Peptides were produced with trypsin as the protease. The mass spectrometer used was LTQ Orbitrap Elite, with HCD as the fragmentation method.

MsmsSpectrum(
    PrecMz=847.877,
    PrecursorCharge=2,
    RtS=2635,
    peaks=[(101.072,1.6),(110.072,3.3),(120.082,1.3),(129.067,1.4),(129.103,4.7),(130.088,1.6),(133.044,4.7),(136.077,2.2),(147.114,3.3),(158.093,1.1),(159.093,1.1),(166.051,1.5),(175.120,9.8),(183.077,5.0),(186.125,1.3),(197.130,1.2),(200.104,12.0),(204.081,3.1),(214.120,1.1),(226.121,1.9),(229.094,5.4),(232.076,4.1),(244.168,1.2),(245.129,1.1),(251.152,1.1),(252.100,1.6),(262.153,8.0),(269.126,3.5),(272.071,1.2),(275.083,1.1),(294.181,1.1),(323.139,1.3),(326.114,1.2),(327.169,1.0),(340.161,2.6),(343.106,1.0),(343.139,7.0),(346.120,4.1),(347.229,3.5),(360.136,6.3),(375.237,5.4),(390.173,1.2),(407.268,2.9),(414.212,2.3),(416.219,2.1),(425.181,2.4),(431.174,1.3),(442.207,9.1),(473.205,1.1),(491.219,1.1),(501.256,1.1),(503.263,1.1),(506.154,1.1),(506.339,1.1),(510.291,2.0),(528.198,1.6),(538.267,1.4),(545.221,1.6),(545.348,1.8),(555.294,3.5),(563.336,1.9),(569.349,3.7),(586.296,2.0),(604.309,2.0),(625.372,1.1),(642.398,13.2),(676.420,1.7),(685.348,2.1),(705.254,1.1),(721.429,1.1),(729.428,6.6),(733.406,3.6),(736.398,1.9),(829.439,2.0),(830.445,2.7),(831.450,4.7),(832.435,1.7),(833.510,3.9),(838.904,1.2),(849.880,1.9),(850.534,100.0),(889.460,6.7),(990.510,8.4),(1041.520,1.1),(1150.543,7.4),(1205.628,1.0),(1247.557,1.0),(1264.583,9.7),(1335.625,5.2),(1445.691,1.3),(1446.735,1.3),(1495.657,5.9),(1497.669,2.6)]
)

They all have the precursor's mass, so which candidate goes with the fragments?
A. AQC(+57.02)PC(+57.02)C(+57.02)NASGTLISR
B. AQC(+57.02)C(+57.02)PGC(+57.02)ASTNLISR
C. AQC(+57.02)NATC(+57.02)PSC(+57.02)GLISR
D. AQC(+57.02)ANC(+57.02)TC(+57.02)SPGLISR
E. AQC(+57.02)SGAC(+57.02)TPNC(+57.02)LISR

Option D.

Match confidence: 99%
Matched peaks: 101.072 (imm(Q)) | 133.044 (imm(C(cam))) | 158.093 (y1-NH3) | 175.120 (y1) | 183.077 (b2-NH3) | 200.104 (b2) | 245.129 (y2-NH3) | 262.153 (y2) | 343.106 (b3-NH3) | 346.120 (internal C(+57.02)AN) | 360.136 (b3) | 375.237 (y3) | 431.174 (b4) | 506.154 (internal C(+57.02)ANC(+57.02)) | 545.221 (b5) | 545.348 (y5) | 625.372 (y6-NH3) | 642.398 (y6) | 705.254 (b6) | 729.428 (y7) | 889.460 (y8) | 990.510 (y9) | 1150.543 (y10) | 1247.557 (y11-NH3) | 1264.583 (y11) | 1335.625 (y12) | 1495.657 (y13)